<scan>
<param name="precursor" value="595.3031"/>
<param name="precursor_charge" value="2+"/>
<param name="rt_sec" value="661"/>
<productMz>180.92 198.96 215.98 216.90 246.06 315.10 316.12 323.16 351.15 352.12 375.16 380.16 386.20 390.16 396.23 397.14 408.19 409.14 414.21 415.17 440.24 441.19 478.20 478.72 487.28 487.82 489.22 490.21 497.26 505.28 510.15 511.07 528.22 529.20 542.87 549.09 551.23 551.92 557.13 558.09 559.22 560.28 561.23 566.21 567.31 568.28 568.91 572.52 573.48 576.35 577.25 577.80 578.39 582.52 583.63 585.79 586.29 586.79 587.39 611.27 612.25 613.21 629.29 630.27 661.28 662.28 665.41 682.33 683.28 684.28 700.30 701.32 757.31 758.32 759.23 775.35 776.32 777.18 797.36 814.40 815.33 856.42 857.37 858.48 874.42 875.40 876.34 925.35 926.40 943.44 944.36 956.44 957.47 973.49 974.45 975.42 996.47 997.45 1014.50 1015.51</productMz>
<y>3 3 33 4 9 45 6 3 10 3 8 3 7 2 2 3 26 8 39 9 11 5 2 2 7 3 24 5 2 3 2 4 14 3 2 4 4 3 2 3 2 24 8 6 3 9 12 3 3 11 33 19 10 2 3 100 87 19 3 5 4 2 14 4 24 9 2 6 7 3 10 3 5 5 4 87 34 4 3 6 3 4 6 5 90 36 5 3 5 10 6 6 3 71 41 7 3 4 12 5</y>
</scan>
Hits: {"VTDVIEGTEVQ": "very low, 30%", "MIMSNTHKAR at M+1": "very low, 20%", "VTDVIGETEVQ": "very low, 5%"}
Peak labels (first sequence):
874.42 → y8
586.29 → prec-H2O++
775.35 → y7
875.40 → y8 M+1
776.32 → y7 M+1
629.29 → a6
528.22 → b5
246.06 → y2
375.16 → y3
857.37 → y8-NH3
926.40 → b9-H2O
758.32 → y7-NH3
757.31 → y7-H2O
856.42 → y8-H2O
397.14 → b4-H2O
529.20 → b5 M+1
797.36 → b8-H2O

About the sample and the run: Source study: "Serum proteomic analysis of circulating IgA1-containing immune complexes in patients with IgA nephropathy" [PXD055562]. Sample organism: Homo sapiens. Experimental condition: material: blood serum; extract: monomeric IgA1 fraction. The peptides result from digestion with trypsin. Instrument for these spectra: LTQ Orbitrap Velos. Fragment m/z values are accurate only to about 0.5.